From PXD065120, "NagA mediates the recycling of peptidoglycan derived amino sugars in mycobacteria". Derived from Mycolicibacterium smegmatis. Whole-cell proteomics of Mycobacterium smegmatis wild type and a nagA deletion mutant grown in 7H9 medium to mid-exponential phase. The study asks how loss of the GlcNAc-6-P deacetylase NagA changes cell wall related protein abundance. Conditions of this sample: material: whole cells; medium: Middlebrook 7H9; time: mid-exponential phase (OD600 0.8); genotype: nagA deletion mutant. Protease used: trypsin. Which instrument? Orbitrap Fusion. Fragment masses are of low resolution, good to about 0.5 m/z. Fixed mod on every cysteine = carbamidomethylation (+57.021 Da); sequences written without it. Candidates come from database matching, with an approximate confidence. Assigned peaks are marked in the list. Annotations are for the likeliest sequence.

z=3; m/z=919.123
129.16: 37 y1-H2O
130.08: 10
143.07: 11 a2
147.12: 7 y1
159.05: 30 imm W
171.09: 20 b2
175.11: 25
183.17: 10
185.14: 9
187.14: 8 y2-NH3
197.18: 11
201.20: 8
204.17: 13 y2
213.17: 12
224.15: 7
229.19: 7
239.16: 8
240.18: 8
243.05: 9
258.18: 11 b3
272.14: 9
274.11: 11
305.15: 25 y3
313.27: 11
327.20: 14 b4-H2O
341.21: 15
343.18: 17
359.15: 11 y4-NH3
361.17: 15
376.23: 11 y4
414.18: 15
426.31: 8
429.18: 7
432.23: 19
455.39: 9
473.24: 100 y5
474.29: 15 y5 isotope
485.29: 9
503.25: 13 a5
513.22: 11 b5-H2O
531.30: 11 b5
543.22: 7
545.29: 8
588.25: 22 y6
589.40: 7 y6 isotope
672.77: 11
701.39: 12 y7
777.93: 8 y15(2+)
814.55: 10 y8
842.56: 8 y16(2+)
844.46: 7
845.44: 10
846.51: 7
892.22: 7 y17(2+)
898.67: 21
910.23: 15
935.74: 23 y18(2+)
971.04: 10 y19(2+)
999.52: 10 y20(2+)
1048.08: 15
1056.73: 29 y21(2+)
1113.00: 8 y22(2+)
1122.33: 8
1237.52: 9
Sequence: VASSWINGASVETSGETHQIIDPATGK (near certain, 99%)
Formula: C118H187N33O43
Calculated mass: 2754.3461 Da
Explained intensity: 57%
Cleavages seen: 18 of 26
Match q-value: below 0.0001